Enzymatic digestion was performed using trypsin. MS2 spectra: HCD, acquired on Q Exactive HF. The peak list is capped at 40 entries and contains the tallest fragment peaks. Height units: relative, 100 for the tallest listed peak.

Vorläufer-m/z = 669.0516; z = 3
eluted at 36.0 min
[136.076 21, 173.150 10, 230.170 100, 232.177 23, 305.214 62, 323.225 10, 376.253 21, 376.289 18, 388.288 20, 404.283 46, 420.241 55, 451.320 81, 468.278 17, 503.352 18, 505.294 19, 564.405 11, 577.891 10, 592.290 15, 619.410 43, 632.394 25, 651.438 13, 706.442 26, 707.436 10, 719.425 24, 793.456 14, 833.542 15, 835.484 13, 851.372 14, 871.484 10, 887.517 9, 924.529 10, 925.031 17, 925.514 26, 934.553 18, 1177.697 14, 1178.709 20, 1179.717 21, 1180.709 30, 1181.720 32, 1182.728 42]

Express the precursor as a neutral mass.
Mass (neutral) 2004.133 Da, computed as (m/z − 1.00728) × 3.

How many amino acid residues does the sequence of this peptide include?
The peptide has 11 residues.

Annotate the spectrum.
cleaved tag 305.214
b1 420.241
y1 451.320
y2 564.405
y5^2 577.891
b3 592.290
y3 651.438
y8^2 707.436
y10^2 793.456
b6 851.372

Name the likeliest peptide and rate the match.
[+304.2071]-N[+0.9840]GDSGDK[+304.2071]ASLK[+304.2071] (confident, 99%)

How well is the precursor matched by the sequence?
Calculation gives m/z 669.0509, hence an error of +1.0 ppm.